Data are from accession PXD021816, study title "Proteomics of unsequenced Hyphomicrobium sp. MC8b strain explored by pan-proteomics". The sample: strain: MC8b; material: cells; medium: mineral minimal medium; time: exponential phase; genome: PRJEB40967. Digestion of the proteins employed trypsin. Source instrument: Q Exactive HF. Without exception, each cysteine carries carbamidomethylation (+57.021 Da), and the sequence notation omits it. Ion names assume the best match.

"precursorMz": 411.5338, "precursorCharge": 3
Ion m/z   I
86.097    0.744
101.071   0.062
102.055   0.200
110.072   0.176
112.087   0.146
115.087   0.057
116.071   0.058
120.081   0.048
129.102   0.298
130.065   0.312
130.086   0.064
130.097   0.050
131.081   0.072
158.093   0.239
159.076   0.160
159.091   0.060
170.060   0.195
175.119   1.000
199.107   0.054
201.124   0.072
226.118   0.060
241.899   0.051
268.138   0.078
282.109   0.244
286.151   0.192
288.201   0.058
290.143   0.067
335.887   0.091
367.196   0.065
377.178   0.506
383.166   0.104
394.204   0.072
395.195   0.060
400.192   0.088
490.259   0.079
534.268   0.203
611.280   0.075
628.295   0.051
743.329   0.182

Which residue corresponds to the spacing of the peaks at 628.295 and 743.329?
Gap 115.034: aspartate (D), residue mass 115.027.

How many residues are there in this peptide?
A total of 10 residues.

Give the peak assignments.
{"y1": 175.119, "y2": 290.143, "y3": 377.178, "y4": 490.259, "b3": 400.192, "b5": 628.295, "b6": 743.329, "y1-NH3": 158.093, "b2-NH3": 268.138, "b3-NH3": 383.166, "b5-NH3": 611.280, "a1": 101.071, "internal LS": 201.124, "immonium L/I": 86.097, "immonium R-NH3": 112.087}

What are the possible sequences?
QRDLDDLSDR, 99%

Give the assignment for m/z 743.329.
The ion b6 gives the peak at m/z 743.329; it corresponds to the first 6 residues (QRDLDD), charge 1+.

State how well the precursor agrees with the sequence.
Calculated m/z: 411.5337; error: +0.2 ppm.